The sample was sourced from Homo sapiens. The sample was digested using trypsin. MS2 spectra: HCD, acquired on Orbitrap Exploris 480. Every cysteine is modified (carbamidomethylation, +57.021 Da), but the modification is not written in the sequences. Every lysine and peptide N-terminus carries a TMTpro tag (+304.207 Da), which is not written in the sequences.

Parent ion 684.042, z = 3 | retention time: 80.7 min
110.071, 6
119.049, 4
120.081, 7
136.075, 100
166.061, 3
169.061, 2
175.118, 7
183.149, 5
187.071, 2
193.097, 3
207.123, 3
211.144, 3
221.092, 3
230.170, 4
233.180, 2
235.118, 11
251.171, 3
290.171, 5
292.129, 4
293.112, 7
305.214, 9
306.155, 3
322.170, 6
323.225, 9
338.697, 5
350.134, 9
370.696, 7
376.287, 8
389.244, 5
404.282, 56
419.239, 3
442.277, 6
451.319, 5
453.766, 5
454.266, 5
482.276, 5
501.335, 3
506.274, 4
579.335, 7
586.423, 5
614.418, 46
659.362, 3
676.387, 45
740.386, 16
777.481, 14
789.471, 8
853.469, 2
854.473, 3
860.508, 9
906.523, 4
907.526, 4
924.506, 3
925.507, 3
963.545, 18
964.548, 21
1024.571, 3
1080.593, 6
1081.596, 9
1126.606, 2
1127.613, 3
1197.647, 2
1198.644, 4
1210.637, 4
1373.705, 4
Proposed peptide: VPIYEGYALPHAIM[Oxidation]R, fairly confident
Monoisotopic mass: 2049.1042 Da | Share of listed intensity explained: 86% | Specificity: one end was not made by the enzyme
Peak labels: 175.118: y1 | 506.274: y4 | 322.170: y5²⁺ | 740.386: y6 | 370.696: y6²⁺ | 853.469: y7 | 924.506: y8 | 404.282: b1 | 501.335: b2 | 614.418: b3 | 777.481: b4 | 906.523: b5 | 963.545: b6 | 1126.606: b7 | 1197.647: b8 | 442.277: y4-CH4SO | 579.335: y5-CH4SO | 290.171: y5-CH4SO²⁺ | 676.387: y6-CH4SO | 338.697: y6-CH4SO²⁺ | 789.471: y7-CH4SO | 860.508: y8-CH4SO | 1080.593: y10-CH4SO | 376.287: a1 | 586.423: a3 | 169.061: internal EG-H2O | 183.149: internal PI-CO | 187.071: internal EG | 193.097: internal GY-CO | 207.123: internal PH-CO | 211.144: internal PI | 221.092: internal GY | 235.118: internal PH | 292.129: internal GYA | 293.112: internal YE | 306.155: internal PHA | 350.134: internal YEG | 419.239: internal ALPH | 110.071: immonium H | 136.075: immonium Y | 305.214: tag ion | 907.526: b5 M+1 | 925.507: y8 M+1 | 964.548: b6 M+1 | 1127.613: b7 M+1 | 1198.644: b8 M+1